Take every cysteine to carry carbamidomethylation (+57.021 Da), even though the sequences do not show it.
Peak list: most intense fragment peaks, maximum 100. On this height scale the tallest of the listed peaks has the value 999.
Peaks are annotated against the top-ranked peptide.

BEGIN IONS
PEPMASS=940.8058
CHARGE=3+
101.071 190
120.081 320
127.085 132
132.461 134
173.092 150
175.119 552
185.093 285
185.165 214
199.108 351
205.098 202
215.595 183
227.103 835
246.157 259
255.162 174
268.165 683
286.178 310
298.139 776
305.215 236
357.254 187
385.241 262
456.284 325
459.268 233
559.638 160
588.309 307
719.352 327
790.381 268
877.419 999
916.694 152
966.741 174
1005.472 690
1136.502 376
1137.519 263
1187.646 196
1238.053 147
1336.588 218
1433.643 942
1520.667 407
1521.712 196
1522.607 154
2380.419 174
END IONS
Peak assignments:
y1 +R: 175.119
y2 +A: 246.157
y4 +NV: 459.268
y5 +E: 588.309
y6 +M: 719.352
y7 +A: 790.381
y8 +S: 877.419
y9 +Q: 1005.472
y10 +M: 1136.502
y12 +EA: 1336.588
y13 +P: 1433.643
y14 +S: 1520.667
b2 +AT: 173.092
b3 +L: 286.178
b4 +V: 385.241
b5 +A: 456.284
b12: 1187.646
b3-H2O: 268.165
SP internal: 185.093
PE-CO internal: 199.108
FG internal: 205.098
PE internal: 227.103
PEA internal: 298.139
Q immonium: 101.071
F immonium: 120.081
Possible sequences:
  ATLVALQTFGNALSPEAMQSAMENVAR (prob. 99%)
Mods: none | Theoretical neutral mass: 2819.3946 Da | Precursor error: +0.3 ppm | Intensity explained: 80% | Source protein: Hypothetical membrane associated protein (H16_A0141, Q0KFC8) | Order not fixed by the main ion series: A1-T2, L6-A12, E16-A17, N24-V25

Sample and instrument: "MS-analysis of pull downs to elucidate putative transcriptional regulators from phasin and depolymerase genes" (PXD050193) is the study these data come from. Organism: Cupriavidus necator H16. Experimental condition: strain: Re2058/pCB113 (derived from H16); material: promoter pull-down eluate from crude protein extract; medium: mineral salts medium with canola oil and urea; treatment: promoter DNA pull-down. The protease here was trypsin. Note that the instrument was Q Exactive HF. Peaks come from MaxQuant's processed lists, in which most multiply charged fragments are given as 1+.